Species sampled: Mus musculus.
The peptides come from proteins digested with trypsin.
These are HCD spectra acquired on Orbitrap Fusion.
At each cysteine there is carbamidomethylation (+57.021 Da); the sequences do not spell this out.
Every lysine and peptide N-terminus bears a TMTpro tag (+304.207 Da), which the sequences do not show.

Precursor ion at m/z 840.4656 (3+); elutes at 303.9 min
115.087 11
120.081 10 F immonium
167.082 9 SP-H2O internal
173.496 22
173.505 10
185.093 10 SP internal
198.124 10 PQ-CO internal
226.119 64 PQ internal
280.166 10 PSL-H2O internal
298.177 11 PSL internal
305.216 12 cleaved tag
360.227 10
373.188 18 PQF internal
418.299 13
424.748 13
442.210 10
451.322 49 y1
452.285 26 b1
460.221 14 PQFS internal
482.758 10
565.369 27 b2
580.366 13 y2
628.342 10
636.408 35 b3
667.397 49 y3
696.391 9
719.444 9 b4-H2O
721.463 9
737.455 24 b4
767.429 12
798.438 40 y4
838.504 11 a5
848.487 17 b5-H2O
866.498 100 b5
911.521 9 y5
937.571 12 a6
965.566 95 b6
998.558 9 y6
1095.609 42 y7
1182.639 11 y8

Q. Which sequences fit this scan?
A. FLATEVPQFSPSLMSEK
Reliability: firm
Also possible: none found

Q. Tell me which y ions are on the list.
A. y1, y2, y3, y4, y5, y6, y7 and y8.

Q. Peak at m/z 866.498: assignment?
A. Ion: b5. m/z: 866.498. Corresponds to the first 5 residues (FLATE), charge 1+.